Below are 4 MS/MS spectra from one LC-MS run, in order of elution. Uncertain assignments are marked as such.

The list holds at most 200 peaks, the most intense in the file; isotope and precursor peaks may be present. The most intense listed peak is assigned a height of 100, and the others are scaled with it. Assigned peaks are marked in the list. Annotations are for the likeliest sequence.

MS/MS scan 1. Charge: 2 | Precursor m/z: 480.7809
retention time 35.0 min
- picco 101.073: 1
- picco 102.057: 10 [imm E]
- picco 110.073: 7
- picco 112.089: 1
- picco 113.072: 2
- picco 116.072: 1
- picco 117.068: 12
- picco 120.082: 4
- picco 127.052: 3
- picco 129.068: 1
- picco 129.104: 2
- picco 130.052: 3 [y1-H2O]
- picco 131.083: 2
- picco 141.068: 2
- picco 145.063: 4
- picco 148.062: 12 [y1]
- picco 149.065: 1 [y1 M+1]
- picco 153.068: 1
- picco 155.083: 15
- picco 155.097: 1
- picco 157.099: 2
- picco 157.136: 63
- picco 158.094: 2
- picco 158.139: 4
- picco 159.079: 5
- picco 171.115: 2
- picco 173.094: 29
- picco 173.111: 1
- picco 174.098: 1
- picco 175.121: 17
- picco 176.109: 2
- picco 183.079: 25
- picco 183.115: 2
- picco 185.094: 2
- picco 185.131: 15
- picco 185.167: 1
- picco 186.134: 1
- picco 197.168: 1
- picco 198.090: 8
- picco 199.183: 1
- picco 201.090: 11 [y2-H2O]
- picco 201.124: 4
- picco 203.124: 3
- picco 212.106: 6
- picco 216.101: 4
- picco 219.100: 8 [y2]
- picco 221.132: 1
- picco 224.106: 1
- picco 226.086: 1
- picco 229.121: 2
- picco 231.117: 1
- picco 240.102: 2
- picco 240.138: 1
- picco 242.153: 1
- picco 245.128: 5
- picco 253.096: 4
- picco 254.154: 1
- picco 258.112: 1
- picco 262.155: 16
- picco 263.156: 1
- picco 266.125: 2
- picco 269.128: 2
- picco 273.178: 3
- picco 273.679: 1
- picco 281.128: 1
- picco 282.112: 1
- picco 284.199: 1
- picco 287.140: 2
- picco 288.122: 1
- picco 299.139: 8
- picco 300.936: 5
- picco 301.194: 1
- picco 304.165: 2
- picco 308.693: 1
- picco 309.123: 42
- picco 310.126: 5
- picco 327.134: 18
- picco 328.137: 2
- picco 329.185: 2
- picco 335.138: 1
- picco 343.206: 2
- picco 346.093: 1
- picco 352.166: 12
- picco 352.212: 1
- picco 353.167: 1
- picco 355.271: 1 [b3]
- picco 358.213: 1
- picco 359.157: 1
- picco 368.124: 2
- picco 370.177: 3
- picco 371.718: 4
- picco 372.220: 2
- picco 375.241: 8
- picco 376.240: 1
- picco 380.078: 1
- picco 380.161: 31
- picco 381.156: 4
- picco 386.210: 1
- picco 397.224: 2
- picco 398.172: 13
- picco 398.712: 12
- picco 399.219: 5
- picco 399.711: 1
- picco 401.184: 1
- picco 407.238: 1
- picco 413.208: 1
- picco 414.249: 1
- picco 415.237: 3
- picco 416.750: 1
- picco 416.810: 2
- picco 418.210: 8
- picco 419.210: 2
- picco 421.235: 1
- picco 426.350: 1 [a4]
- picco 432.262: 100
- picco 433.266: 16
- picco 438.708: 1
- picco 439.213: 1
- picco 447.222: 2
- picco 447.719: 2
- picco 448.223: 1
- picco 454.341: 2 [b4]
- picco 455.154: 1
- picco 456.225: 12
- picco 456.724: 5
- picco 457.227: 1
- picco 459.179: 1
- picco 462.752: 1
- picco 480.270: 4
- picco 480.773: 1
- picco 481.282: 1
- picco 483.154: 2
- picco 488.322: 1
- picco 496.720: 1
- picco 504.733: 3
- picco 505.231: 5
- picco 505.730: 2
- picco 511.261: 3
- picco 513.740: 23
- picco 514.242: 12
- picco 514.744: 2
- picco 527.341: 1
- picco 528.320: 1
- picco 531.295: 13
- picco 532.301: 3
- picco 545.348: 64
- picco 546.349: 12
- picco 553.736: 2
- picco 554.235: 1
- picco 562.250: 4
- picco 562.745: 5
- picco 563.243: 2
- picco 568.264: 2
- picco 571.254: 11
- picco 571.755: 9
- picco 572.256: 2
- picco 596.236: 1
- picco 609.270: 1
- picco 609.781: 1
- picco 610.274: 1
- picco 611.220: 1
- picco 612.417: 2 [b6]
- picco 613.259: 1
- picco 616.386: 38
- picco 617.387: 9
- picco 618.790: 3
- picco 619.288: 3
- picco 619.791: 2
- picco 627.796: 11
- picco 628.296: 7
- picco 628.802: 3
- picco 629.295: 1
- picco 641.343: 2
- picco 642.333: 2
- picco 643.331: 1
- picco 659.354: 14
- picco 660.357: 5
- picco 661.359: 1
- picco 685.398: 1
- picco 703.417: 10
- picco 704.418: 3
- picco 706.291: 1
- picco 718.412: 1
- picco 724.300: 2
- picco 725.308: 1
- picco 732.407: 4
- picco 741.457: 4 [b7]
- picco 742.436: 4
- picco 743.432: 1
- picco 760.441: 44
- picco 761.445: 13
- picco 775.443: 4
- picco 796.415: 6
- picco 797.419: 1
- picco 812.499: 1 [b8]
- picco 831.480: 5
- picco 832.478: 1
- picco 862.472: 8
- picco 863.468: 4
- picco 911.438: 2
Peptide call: KILVSAEAE at M+1
Estimated probability: 0.30

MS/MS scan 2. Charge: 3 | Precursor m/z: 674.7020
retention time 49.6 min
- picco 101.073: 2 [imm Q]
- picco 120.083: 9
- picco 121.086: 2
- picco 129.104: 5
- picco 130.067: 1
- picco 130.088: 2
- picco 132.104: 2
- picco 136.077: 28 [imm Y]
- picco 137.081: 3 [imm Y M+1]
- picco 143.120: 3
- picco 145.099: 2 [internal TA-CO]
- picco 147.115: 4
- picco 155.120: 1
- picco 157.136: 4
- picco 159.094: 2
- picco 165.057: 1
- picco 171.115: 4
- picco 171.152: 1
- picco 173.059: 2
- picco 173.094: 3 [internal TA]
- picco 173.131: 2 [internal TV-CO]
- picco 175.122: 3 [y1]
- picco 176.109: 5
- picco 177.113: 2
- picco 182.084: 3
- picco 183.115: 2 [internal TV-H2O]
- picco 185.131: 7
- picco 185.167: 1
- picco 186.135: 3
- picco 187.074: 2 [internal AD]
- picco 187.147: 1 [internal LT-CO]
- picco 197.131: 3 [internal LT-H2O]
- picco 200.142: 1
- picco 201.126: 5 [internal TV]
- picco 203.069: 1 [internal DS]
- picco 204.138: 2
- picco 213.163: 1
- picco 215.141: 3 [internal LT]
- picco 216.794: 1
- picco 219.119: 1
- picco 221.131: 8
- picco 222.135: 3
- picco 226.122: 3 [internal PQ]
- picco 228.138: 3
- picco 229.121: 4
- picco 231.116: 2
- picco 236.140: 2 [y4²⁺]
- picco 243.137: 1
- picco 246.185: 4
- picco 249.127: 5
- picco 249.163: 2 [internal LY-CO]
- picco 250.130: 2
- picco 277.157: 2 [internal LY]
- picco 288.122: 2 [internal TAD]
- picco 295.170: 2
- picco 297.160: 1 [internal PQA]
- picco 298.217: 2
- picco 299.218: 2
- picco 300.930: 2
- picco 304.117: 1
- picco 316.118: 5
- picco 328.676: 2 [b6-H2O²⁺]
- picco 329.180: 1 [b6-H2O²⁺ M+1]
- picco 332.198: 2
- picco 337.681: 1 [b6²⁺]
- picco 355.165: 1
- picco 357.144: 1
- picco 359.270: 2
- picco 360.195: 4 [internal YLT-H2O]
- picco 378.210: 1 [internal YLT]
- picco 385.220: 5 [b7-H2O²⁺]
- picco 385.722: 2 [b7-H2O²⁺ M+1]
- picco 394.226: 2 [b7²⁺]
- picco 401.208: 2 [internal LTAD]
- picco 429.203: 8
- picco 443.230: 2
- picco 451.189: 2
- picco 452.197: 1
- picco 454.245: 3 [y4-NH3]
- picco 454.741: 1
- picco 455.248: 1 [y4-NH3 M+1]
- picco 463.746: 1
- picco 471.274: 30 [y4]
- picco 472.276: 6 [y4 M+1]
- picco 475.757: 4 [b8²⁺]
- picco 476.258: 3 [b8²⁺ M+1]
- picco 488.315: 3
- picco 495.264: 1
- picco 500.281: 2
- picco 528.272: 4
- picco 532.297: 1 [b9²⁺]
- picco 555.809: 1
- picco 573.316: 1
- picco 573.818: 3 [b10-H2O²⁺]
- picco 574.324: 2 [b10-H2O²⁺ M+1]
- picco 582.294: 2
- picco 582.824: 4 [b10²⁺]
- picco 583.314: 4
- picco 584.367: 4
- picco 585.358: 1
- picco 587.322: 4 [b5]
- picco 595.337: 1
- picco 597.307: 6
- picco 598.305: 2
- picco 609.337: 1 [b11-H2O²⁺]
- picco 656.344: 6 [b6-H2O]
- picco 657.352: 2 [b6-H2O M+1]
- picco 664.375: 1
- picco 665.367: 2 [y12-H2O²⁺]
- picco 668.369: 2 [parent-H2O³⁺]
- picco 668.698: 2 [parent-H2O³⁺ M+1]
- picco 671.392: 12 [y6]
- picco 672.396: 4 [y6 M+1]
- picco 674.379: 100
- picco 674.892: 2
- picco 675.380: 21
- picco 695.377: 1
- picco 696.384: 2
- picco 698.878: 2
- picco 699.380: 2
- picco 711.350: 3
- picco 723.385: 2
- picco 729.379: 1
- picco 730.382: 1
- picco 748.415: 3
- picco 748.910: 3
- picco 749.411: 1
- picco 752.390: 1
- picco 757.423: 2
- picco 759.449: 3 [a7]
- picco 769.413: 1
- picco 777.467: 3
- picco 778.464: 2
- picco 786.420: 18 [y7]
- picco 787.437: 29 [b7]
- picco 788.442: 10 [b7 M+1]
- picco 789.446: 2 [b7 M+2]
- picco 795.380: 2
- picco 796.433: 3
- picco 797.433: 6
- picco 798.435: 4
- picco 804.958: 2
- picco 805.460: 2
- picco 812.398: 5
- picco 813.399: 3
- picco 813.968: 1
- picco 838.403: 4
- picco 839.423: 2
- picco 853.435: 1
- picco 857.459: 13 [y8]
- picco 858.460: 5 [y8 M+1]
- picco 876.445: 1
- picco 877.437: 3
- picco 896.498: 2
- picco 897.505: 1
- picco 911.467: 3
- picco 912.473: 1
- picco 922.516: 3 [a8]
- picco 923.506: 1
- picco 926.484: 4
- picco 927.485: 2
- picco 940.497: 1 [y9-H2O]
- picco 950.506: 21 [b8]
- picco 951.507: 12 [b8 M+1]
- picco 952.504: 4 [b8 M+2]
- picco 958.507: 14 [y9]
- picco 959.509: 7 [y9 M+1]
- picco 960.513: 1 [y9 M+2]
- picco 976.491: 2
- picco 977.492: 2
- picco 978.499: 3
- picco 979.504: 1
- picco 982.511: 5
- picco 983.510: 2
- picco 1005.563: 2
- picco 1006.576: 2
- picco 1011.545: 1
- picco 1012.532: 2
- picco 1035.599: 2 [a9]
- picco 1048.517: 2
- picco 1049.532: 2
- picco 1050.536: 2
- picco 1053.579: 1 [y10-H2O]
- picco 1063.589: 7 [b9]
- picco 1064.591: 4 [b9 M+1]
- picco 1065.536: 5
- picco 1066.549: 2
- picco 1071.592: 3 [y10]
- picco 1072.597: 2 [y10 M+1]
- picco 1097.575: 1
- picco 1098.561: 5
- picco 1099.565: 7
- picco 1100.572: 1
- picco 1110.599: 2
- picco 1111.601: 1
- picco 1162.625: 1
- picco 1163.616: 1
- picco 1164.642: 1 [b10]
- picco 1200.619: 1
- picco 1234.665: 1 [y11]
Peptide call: RETTVSLYLTADSLPQAR at M+1
Estimated probability: 0.99
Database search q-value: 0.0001

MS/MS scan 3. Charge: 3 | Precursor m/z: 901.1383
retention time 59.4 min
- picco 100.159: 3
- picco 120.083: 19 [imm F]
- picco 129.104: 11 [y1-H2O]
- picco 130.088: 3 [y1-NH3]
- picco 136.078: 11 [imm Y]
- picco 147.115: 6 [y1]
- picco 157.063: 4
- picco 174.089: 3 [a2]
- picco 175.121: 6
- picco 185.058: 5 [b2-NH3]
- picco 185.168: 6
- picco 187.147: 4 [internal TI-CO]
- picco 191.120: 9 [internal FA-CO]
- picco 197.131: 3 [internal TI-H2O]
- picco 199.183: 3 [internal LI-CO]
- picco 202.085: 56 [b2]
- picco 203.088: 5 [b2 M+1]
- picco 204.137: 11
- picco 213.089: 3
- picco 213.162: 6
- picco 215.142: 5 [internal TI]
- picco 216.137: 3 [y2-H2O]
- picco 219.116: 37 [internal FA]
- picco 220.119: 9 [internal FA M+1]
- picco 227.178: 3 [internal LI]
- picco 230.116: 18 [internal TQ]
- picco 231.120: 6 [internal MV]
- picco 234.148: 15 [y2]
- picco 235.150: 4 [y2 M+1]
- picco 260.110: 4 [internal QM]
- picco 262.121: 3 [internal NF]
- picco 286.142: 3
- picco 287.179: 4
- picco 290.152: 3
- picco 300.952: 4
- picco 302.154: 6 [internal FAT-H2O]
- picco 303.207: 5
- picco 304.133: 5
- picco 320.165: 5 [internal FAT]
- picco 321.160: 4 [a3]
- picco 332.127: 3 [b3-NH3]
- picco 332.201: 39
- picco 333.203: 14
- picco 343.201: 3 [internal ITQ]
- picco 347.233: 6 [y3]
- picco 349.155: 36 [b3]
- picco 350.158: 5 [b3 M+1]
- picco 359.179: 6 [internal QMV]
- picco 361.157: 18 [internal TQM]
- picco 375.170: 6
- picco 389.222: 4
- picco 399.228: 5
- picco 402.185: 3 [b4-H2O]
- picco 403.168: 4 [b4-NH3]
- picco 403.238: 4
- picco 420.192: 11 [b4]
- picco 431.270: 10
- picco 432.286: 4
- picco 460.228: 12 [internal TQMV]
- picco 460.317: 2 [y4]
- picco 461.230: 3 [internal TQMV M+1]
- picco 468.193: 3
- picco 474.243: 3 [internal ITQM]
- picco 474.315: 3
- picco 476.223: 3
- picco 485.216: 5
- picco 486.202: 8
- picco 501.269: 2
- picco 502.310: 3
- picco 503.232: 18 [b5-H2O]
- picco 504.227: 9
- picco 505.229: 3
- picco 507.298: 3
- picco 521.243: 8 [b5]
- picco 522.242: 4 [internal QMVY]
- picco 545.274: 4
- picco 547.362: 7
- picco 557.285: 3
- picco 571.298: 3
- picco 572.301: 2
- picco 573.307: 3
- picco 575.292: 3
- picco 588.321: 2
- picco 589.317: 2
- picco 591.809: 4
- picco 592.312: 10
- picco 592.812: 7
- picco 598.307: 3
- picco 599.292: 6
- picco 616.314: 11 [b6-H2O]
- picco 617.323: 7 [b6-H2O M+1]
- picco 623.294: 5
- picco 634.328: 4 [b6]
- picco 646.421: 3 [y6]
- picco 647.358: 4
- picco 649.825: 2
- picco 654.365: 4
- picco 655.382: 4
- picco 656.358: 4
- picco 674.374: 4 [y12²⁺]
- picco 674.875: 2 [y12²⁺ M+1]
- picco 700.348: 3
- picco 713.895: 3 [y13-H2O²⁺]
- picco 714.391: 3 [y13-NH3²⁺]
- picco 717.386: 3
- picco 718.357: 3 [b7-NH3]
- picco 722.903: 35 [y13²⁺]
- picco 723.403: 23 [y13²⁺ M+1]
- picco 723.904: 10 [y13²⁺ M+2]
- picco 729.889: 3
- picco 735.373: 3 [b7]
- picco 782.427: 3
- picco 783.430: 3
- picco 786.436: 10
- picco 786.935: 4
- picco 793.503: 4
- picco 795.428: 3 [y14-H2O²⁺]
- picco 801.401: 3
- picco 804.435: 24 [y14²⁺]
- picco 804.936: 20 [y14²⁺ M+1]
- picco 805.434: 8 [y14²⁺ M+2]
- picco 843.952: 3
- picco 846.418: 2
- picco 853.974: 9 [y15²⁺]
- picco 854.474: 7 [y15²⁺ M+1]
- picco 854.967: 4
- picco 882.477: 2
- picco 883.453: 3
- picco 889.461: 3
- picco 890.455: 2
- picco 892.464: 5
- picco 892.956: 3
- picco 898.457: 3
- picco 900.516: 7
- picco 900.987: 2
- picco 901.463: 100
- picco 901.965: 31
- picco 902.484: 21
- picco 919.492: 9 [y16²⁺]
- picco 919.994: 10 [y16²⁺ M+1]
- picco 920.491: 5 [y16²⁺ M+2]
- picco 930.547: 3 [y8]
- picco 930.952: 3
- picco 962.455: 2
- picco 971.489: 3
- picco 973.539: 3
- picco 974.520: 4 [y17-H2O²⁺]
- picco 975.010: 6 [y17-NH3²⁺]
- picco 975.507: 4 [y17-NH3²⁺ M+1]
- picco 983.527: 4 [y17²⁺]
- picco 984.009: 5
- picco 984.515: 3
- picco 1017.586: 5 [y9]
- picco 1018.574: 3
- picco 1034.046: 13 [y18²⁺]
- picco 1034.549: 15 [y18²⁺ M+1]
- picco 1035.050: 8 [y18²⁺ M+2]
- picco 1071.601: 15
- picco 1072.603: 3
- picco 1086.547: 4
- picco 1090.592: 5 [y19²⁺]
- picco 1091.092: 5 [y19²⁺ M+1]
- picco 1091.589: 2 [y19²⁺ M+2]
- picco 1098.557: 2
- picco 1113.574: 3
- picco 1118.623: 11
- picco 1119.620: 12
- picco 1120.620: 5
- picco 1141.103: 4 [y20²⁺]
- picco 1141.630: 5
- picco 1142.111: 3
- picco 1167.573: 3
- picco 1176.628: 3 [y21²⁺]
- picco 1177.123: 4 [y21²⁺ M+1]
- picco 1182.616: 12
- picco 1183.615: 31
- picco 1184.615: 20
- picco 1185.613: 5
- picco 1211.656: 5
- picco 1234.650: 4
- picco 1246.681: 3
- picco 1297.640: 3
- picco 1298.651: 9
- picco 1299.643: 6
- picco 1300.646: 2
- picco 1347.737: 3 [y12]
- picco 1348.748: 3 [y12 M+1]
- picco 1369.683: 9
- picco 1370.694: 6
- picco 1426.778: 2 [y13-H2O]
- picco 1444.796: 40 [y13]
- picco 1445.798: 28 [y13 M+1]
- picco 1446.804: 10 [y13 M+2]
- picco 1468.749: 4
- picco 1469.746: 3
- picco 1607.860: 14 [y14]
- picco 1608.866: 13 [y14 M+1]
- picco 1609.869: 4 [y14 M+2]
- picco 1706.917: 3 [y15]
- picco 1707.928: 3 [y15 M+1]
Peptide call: SNFATITQMVYPTQTSHFVSLISK at M+1
Estimated probability: 0.99
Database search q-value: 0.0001

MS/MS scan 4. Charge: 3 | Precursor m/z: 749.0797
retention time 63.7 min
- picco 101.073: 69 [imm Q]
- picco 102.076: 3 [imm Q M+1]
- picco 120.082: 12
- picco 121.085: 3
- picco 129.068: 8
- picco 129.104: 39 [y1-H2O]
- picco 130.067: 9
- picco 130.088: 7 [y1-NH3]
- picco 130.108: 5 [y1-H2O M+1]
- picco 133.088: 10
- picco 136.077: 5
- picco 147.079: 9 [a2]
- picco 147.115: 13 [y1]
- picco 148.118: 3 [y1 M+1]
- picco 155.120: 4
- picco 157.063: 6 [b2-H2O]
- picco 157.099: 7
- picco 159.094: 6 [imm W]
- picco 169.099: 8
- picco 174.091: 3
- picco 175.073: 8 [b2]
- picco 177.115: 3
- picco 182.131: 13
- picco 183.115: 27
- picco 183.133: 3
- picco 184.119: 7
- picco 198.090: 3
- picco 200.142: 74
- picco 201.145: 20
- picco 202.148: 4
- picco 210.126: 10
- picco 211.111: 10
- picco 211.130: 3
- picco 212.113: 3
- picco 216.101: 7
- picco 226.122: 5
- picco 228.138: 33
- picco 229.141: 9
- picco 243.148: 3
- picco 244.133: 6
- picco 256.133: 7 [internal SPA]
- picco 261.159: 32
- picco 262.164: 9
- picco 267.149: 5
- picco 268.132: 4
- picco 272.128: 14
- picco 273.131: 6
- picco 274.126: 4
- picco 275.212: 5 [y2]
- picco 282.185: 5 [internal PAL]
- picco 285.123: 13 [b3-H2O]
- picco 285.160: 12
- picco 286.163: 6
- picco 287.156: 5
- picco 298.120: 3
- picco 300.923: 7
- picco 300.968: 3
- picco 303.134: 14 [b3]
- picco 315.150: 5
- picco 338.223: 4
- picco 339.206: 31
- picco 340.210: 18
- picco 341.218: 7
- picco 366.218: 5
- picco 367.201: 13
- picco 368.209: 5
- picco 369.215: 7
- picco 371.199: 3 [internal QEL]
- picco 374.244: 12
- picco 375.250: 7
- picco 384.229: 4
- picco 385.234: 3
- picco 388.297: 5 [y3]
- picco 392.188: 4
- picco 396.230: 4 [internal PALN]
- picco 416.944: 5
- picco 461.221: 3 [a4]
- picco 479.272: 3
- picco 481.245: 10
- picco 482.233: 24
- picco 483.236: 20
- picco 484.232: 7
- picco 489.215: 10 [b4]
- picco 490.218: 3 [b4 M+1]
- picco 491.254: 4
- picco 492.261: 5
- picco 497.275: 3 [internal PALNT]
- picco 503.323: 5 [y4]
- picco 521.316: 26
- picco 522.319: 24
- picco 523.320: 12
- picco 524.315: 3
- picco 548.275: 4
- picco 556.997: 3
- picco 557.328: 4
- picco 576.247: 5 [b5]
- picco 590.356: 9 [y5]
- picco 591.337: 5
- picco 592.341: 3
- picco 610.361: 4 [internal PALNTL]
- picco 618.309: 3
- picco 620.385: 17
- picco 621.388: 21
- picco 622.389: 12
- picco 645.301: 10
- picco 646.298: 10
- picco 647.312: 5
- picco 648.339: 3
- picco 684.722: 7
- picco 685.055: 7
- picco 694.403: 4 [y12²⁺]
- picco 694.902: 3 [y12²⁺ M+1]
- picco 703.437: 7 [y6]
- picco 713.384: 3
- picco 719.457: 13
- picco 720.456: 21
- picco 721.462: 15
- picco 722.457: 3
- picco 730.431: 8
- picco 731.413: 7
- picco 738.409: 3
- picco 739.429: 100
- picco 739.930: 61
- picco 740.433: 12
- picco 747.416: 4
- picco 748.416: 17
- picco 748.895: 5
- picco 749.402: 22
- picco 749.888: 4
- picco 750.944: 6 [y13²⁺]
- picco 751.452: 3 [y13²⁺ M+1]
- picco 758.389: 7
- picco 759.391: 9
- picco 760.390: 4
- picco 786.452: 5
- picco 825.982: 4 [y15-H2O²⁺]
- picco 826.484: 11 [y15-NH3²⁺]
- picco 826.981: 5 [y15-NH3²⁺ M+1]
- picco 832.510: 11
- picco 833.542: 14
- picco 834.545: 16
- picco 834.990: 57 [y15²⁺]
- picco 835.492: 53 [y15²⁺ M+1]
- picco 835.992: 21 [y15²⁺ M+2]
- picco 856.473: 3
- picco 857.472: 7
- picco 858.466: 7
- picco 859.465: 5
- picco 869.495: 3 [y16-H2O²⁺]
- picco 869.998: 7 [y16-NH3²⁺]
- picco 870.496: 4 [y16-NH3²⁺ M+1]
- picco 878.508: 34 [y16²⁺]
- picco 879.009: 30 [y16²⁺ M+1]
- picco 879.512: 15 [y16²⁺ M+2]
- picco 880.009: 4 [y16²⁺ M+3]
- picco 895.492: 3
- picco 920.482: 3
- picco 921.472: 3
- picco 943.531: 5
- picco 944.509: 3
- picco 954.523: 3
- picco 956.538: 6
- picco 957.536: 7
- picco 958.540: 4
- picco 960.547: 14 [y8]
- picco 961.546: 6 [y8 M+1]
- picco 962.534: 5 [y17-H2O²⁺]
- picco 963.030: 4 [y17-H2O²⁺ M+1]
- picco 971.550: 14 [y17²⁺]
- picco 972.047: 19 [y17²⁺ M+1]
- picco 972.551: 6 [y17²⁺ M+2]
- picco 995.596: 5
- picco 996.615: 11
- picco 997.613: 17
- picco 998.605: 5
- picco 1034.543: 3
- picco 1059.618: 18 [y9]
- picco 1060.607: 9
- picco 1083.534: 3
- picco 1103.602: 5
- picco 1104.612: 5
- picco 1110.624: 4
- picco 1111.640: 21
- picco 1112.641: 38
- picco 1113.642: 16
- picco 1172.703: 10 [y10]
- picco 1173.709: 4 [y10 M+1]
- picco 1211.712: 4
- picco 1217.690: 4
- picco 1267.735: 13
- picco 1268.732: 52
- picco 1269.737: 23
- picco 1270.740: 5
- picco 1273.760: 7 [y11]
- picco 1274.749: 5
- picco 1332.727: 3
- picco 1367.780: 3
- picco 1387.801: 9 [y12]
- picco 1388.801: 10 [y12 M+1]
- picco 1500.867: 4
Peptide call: SSQWSPALNTLVQELSDLKK at M+1
Estimated probability: 0.99
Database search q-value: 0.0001

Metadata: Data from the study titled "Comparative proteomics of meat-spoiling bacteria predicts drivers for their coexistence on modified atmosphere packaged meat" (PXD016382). Conditions of this sample: material: bacterial cells; medium: meat simulation medium; time: exponential growth phase. Protease for the digest: trypsin. Fragmentation was carried out by HCD, with Q Exactive HF-X as the instrument.